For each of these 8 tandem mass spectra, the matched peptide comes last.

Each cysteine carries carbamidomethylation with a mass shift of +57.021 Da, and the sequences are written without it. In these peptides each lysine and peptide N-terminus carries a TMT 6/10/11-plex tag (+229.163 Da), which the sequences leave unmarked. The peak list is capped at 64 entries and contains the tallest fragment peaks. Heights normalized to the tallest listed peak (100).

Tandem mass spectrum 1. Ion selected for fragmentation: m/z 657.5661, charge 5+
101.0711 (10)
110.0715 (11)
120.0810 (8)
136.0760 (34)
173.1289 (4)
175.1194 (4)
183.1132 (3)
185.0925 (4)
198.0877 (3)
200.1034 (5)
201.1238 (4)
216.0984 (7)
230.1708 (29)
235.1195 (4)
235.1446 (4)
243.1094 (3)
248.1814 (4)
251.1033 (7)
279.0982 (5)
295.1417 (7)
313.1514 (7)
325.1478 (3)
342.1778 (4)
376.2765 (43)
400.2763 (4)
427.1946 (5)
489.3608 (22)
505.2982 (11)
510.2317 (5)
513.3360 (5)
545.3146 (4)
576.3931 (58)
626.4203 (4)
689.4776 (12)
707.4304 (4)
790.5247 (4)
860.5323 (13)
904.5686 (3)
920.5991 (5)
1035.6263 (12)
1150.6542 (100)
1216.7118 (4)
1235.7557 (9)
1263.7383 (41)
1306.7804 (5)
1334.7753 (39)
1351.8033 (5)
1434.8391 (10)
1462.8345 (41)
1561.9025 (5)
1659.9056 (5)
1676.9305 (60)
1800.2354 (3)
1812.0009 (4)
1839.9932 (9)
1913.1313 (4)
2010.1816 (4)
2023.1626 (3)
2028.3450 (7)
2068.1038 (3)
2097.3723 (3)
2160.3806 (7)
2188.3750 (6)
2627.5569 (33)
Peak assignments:
376.28	y1 +K
489.36	y2 +L
576.39	y3 +S
689.48	y4 +I
790.52	y5 +T
904.57	y6 +N
1216.71	y9 +PSQ
400.28	b2 +GI
920.60	b4 +YK
1035.63	b5 +D
1150.65	b6 +D
1263.74	b7 +I
1334.78	b8 +A
1462.83	b9 +Q
1561.90	b10 +V
1676.93	b11 +D
1839.99	b12 +Y
2068.10	b14 +VE
1659.91	b11-NH3
1306.78	a8
1434.84	a9
1812.00	a12
173.13	IS-CO internal
183.11	IS-H2O internal
185.09	PS internal
198.09	SQ-H2O internal
200.10	AQ internal
201.12	IS internal
216.10	SQ internal
243.11	QN internal
251.10	DY-CO internal
279.10	DY internal
295.14	PSQ-H2O internal
313.15	PSQ internal
427.19	PSQN internal
101.07	immonium Q
136.08	immonium Y
230.17	whole tag
Plausible peptides:
- GIYKDDIAQVDYVEPSQNTISLK 0.99
Modifications: only the fixed ones
Elemental formula: C139[13C]12H242N31[15N]3O46
Monoisotopic mass: 3282.7956 Da
Explained intensity: 79%

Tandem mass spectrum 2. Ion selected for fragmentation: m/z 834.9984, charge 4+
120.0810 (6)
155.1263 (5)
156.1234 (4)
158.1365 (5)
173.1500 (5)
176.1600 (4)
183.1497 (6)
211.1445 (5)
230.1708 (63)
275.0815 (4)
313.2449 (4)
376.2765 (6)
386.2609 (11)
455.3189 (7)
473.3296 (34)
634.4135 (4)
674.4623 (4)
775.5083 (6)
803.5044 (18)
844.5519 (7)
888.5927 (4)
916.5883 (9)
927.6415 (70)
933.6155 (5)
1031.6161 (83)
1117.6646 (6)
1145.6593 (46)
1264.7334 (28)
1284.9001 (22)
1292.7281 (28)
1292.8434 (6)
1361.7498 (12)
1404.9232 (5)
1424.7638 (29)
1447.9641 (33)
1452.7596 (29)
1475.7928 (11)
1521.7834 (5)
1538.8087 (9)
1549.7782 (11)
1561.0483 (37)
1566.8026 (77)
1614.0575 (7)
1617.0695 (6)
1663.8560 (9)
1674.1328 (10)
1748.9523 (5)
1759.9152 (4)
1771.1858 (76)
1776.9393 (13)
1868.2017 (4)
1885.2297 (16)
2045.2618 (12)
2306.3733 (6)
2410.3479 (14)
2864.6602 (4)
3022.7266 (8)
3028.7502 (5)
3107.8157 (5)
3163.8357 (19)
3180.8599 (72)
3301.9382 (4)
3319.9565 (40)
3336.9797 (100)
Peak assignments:
376.28	y1 +K
473.33	y2 +P
927.64	y4 +PK
1284.90	y5 +K
1447.96	y6 +Y
1561.05	y7 +I
1674.13	y8 +I
1771.19	y9 +P
1885.23	y10 +N
2045.26	y11 +C
2306.37	y13 +NF
674.46	b2 +SK
803.50	b3 +E
916.59	b4 +L
1031.62	b5 +D
1145.66	b6 +N
1292.73	b7 +F
1452.76	b8 +C
1566.80	b9 +N
1663.86	b10 +P
1776.94	b11 +I
2410.35	b14 +IYK
2864.66	b16 +PK
455.32	y2-H2O
1868.20	y10-NH3
1549.78	b9-NH3
1759.92	b11-NH3
775.51	a3
888.59	a4
1117.66	a6
1264.73	a7
1424.76	a8
1538.81	a9
1748.95	a11
3336.98	p
183.15	PI-CO internal
211.14	PI internal
275.08	CN internal
634.41	IYK internal
844.55	PIIYK internal
120.08	immonium F
230.17	whole tag
Plausible peptides:
- SKELDNFCNPIIYKPKPK 0.99
Modifications: only the fixed ones
Elemental formula: C140[13C]20H259N30[15N]5O38S
Monoisotopic mass: 3335.9654 Da
Explained intensity: 80%

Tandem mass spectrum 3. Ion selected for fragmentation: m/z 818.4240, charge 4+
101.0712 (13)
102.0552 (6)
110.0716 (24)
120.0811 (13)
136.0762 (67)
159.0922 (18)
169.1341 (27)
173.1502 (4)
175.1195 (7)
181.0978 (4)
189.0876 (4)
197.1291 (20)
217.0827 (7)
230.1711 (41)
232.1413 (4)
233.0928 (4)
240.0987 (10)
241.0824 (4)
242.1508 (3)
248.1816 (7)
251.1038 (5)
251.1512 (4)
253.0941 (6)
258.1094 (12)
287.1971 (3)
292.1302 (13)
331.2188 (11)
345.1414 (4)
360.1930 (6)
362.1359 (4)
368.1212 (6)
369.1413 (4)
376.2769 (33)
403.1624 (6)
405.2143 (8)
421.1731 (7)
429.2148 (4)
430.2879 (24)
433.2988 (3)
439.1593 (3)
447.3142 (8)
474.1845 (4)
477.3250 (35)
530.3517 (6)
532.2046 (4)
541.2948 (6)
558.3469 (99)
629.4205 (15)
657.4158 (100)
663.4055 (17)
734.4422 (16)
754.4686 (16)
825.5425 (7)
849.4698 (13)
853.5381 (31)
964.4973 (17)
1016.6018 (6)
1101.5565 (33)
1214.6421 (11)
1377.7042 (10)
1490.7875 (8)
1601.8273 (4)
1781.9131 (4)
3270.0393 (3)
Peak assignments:
376.28	y1 +K
477.33	y2 +T
663.41	y3 +W
734.44	y4 +A
849.47	y5 +D
964.50	y6 +D
1101.56	y7 +H
1214.64	y8 +L
1377.70	y9 +Y
1490.79	y10 +L
1781.91	y12 +YQ
331.22	b1 +T
430.29	b2 +V
558.35	b3 +Q
657.42	b4 +V
754.47	b5 +P
853.54	b6 +V
1016.60	b7 +Y
1601.83	y11-NH3
530.35	a3
629.42	a4
825.54	a6
169.13	VP-CO internal
189.09	SE-CO internal
197.13	VP internal
217.08	SE internal
233.09	YS-H2O internal
240.10	EQ-H2O internal
242.15	QL internal
251.10	YS internal
251.15	LH internal
253.09	HD internal
258.11	EQ internal
292.13	YQ internal
345.14	SEQ internal
360.19	PVY internal
368.12	HDD internal
403.16	QEY-H2O internal
405.21	YQL internal
421.17	QEY internal
439.16	HDDA internal
474.18	SEQE internal
101.07	immonium Q
102.06	immonium E
110.07	immonium H
136.08	immonium Y
159.09	immonium W
230.17	whole tag
Plausible peptides:
- TVQVPVYSEQEYQLYLHDDAWTK 0.99
Modifications: only the fixed ones
Elemental formula: C145[13C]8H226N32[15N]2O45
Monoisotopic mass: 3269.6650 Da
Explained intensity: 91%

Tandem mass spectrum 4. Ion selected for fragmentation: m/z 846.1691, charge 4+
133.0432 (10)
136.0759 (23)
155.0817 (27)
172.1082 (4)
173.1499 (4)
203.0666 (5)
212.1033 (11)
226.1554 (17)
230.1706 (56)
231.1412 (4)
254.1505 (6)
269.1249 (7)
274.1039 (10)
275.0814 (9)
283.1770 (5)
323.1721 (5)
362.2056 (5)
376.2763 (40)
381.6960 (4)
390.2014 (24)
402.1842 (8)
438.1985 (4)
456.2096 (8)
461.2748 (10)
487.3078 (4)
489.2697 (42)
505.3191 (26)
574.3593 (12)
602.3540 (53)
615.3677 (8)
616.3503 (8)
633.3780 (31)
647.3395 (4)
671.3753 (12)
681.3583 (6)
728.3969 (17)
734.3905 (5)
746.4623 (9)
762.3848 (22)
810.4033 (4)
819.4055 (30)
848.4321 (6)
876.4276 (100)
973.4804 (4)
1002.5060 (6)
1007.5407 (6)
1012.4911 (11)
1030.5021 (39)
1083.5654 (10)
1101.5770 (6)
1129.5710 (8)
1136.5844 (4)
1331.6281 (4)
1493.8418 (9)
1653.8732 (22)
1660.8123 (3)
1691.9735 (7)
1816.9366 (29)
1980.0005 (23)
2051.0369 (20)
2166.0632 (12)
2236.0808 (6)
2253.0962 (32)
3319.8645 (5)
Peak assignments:
376.28	y1 +K
505.32	y2 +E
633.38	y3 +Q
746.46	y4 +I
1007.54	y6 +CT
1136.58	y7 +E
1493.84	y8 +K
1653.87	y9 +C
1816.94	y10 +Y
1980.00	y11 +Y
2051.04	y12 +A
2166.06	y13 +D
2253.10	y14 +S
390.20	b1 +C
489.27	b2 +V
602.35	b3 +I
762.38	b4 +C
819.41	b5 +G
876.43	b6 +G
973.48	b7 +P
1030.50	b8 +G
1129.57	b9 +V
1331.63	b11 +SD
487.31	y2-H2O
615.37	y3-H2O
616.35	y3-NH3
2236.08	y14-NH3
1012.49	b8-H2O
362.21	a1
461.27	a2
574.36	a3
734.39	a4
848.43	a6
1002.51	a8
1101.58	a9
155.08	GP internal
203.07	SD internal
212.10	GGP internal
254.15	PGV internal
269.12	GGPG internal
274.10	SDA internal
275.08	CGG internal
456.21	PGVSD internal
647.34	CKE internal
681.36	YCK internal
810.40	YCKE internal
133.04	immonium C(cam)
136.08	immonium Y
230.17	whole tag
Plausible peptides:
- CVICGGPGVSDAYYCKECTIQEK 0.99
Modifications: only the fixed ones
Elemental formula: C136[13C]12H236N33[15N]3O45S4
Monoisotopic mass: 3380.6482 Da
Explained intensity: 89%

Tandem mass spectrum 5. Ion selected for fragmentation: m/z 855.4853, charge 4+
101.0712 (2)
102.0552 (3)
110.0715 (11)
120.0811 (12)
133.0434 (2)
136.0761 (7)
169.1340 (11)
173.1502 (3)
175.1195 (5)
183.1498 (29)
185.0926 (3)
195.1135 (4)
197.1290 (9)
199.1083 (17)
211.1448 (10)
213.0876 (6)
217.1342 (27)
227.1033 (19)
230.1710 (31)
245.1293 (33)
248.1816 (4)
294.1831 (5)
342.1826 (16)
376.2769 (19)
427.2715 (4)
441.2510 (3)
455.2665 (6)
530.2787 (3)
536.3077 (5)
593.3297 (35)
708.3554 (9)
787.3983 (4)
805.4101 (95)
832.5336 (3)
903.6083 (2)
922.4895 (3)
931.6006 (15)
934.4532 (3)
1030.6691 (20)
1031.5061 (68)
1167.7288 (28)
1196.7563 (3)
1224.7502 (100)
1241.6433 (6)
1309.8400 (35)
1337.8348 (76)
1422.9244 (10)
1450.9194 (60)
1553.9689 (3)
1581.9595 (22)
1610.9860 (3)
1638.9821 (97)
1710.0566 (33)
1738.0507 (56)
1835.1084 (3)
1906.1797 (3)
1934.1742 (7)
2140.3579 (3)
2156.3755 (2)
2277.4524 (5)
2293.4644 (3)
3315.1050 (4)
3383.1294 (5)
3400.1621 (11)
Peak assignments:
376.28	y1 +K
536.31	y2 +C
593.33	y3 +G
708.36	y4 +D
805.41	y5 +P
934.45	y6 +E
1031.51	y7 +P
1241.64	y9 +PI
832.53	b4
931.60	b5 +V
1030.67	b6 +V
1167.73	b7 +H
1224.75	b8 +G
1337.83	b9 +I
1450.92	b10 +L
1581.96	b11 +M
1638.98	b12 +G
1738.05	b13 +V
1835.11	b14 +P
1934.17	b15 +V
787.40	y5-H2O
903.61	a5
1196.76	a8
1309.84	a9
1422.92	a10
1553.97	a11
1610.99	a12
1710.06	a13
1906.18	a15
169.13	VP-CO internal
183.15	PI-CO internal
185.09	PD-CO internal
197.13	VP internal
199.11	PE-CO internal
211.14	PI internal
213.09	PD internal
217.13	PF-CO internal
227.10	PE internal
245.13	PF internal
294.18	PVP internal
342.18	PFP internal
441.25	PVPF internal
455.27	PFPI internal
102.06	immonium E
110.07	immonium H
120.08	immonium F
133.04	immonium C(cam)
230.17	whole tag
Plausible peptides:
- SSKAVVHGILMGVPVPFPIPEPDGCK 0.99
Modifications: only the fixed ones
Elemental formula: C148[13C]12H259N34[15N]3O40S2
Monoisotopic mass: 3417.9125 Da
Explained intensity: 94%

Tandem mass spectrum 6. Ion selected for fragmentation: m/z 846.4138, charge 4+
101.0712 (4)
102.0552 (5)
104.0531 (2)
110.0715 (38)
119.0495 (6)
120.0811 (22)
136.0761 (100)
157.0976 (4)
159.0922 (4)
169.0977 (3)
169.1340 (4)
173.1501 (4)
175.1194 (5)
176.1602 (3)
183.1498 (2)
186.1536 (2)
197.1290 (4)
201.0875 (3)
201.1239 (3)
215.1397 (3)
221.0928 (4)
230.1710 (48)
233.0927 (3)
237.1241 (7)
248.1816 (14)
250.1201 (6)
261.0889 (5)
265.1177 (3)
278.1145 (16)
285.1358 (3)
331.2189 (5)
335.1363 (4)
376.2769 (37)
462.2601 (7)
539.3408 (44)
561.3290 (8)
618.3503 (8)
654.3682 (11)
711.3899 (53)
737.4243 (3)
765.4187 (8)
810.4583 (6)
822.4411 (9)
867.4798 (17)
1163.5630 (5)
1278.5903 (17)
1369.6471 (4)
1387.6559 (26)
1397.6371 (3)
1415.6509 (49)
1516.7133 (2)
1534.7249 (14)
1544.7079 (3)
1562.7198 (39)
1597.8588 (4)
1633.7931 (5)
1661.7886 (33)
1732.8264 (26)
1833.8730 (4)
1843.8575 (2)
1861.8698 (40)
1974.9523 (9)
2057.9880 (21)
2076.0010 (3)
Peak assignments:
376.28	y1 +K
539.34	y2 +Y
654.37	y3 +D
711.39	y4 +G
810.46	y5 +V
867.48	y6 +G
331.22	b1 +T
462.26	b2 +M
561.33	b3 +V
618.35	b4 +G
765.42	b5 +F
822.44	b6 +G
1163.56	b9 +PED
1278.59	b10 +D
1415.65	b11 +H
1562.72	b12 +F
1661.79	b13 +V
1732.83	b14 +A
1861.87	b15 +E
1974.95	b16 +L
2076.00	b17 +T
1633.79	y12-NH3
1397.64	b11-H2O
1544.71	b12-H2O
1843.86	b15-H2O
2057.99	b17-H2O
737.42	a5
1387.66	a11
1534.72	a12
1833.87	a15
157.10	VG internal
197.13	LT-H2O internal
201.09	AE internal
215.14	LT internal
221.09	YG internal
237.12	TY-CO internal
250.12	YN-CO internal
265.12	TY internal
278.11	YN internal
285.14	HF internal
335.14	NYG internal
102.06	immonium E
104.05	immonium M
110.07	immonium H
120.08	immonium F
136.08	immonium Y
230.17	whole tag
Plausible peptides:
- TMVGFGPEDDHFVAELTYNYGVGDYK 0.99
Modifications: only the fixed ones
Elemental formula: C149[13C]8H226N32[15N]2O47S
Monoisotopic mass: 3381.6269 Da
Explained intensity: 92%

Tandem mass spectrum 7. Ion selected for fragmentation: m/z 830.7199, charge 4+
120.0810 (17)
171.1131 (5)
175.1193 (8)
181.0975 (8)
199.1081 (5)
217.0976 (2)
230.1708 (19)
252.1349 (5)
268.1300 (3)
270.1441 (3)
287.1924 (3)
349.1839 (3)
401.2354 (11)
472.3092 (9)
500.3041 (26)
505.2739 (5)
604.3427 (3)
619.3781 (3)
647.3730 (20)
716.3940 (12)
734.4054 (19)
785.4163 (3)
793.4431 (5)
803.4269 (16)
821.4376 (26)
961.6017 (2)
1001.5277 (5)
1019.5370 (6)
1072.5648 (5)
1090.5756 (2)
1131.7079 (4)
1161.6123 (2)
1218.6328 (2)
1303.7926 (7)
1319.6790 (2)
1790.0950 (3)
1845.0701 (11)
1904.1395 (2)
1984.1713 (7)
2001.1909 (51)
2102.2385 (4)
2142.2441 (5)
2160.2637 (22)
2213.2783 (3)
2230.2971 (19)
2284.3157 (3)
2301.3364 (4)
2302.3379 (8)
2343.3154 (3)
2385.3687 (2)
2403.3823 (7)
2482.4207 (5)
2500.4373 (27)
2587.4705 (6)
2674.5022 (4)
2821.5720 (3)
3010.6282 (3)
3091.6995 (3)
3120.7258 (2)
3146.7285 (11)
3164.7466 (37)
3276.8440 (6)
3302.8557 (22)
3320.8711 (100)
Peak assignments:
175.12	y1 +R
349.18	y3 +SS
505.27	y5 +GV
604.34	y6 +V
961.60	y7 +K
1131.71	y9 +GL
1303.79	y11 +TA
1790.10	y13 +KE
1904.14	y14 +N
2001.19	y15 +P
2102.24	y16 +T
2230.30	y18 +AG
2301.34	y19 +A
287.19	b1 +G
401.24	b2 +N
500.30	b3 +V
647.37	b4 +F
734.41	b5 +S
821.44	b6 +S
1019.54	b8 +PT
1090.58	b9 +A
1161.61	b10 +A
1218.63	b11 +G
1319.68	b12 +T
1984.17	y15-NH3
2142.24	y17-NH3
2213.28	y18-NH3
2284.32	y19-NH3
2385.37	y20-NH3
2482.42	y21-NH3
716.39	b5-H2O
803.43	b6-H2O
1001.53	b8-H2O
1072.56	b9-H2O
472.31	a3
619.38	a4
793.44	a6
171.11	GL internal
181.10	PT-H2O internal
199.11	PT internal
252.13	PTA-H2O internal
270.14	PTA internal
120.08	immonium F
230.17	whole tag
2302.34	y19 isotope
Plausible peptides:
- GNVFSSPTAAGTPNKETAGLKVGVSSR 0.99
Modifications: only the fixed ones
Elemental formula: C136[13C]12H246N37[15N]3O45
Monoisotopic mass: 3318.8504 Da
Explained intensity: 58%

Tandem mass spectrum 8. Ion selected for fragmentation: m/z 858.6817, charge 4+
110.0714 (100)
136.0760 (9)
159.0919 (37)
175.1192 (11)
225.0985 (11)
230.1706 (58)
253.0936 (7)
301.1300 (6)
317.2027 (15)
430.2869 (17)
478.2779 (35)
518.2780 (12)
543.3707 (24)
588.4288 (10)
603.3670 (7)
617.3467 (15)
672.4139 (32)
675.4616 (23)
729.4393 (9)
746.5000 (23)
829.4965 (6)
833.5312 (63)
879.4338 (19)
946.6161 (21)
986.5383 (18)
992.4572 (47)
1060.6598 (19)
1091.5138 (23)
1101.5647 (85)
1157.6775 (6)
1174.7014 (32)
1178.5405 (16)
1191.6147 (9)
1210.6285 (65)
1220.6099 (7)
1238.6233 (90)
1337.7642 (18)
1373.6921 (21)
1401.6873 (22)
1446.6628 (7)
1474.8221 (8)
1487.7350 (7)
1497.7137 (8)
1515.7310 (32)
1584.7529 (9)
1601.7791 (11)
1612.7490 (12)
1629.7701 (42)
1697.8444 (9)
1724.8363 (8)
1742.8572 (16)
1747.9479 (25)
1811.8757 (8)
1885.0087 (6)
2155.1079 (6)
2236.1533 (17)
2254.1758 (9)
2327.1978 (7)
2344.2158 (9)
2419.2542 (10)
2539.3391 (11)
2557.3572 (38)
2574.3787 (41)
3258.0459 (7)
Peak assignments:
175.12	y1 +R
478.28	y4 +GFV
879.43	y8
1091.51	y10 +PD
1446.66	y14
2155.11	y18
317.20	b1 +S
518.28	b3 +NS
617.35	b4 +V
992.46	b7 +EMD
1178.54	b8 +W
1747.95	b11 +VLK
1885.01	b12 +H
2254.18	b16
2236.15	b16-H2O
1210.63	b18-H2O++
1497.71	b24-NH3++
110.07	immonium H
159.09	immonium W
230.17	whole tag
Plausible peptides:
- SNSVEMDWVLKHTGPNSPDTANDGFVR 0.99
Modifications: only the fixed ones
Elemental formula: C143[13C]8H233N39[15N]2O48S
Monoisotopic mass: 3430.6981 Da
Explained intensity: 38%

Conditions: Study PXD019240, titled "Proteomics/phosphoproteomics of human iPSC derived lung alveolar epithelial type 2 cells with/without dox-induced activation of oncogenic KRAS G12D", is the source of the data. This one is from Homo sapiens. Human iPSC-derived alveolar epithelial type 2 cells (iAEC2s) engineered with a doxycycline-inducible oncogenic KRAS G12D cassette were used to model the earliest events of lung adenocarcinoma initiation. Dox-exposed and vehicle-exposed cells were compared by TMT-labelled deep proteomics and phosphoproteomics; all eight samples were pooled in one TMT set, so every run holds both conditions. The proteins were cleaved with trypsin. Run on Q Exactive HF-X. Note that fragments of known charge are reported as if singly charged.